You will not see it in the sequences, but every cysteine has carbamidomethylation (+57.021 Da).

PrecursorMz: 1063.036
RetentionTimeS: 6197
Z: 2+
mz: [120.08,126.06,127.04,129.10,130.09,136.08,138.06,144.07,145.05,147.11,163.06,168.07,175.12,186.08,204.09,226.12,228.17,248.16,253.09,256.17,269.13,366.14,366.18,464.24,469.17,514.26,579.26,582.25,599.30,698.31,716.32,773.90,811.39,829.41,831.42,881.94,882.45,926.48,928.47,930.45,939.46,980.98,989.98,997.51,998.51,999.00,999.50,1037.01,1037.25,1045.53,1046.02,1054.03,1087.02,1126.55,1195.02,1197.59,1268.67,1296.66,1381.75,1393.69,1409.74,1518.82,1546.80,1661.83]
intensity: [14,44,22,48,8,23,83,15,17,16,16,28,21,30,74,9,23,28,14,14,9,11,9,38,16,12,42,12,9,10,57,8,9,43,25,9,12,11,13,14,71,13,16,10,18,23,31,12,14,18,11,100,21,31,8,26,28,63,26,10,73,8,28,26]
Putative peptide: ERVEVANQAEAVLHDTDTK
Certainty: 99%
Chemical formula: C88H145N27O34 | Monoisotopic mass: 2124.0447 Da | Intensity explained: 62% | Backbone bonds with an ion: 13 of 18 | Protein: Heat shock protein 70-5 (101742213, I6XKQ0) | Residues: 584-602 | Species: Bombyx mori | Order not shown by the fragments: R2-E4, V5-Q8
Peaks accounted for:
- y1-H2O, 129.10
- y1-NH3, 130.09
- y1, 147.11
- y2, 248.16
- internal HD, 253.09
- b2-NH3, 269.13
- internal LHD, 366.18
- y4, 464.24
- internal HDTD, 469.17
- b4, 514.26
- y5, 579.26
- b11 2+, 599.30
- y6-H2O, 698.31
- y6, 716.32
- b14 2+, 773.90
- y7-H2O, 811.39
- y7, 829.41
- b15 2+, 831.42
- b16 2+, 881.94
- b16 2+ 13C, 882.45
- b8, 926.48
- y8, 928.47
- b17-H2O 2+, 930.45
- b17 2+, 939.46
- b18-H2O 2+, 980.98
- b18 2+, 989.98
- b9, 997.51
- y18 2+, 998.51
- p-H2O 2+, 1054.03
- b10, 1126.55
- b11, 1197.59
- a12, 1268.67
- b12, 1296.66
- a13, 1381.75
- b13, 1409.74
- b14, 1546.80
- b15, 1661.83

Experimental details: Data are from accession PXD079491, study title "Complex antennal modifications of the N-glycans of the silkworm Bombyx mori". Sample: Bombyx mori. Cleaved with trypsin. The peptide ions were fragmented by HCD; the mass spectrometer was Q Exactive HF.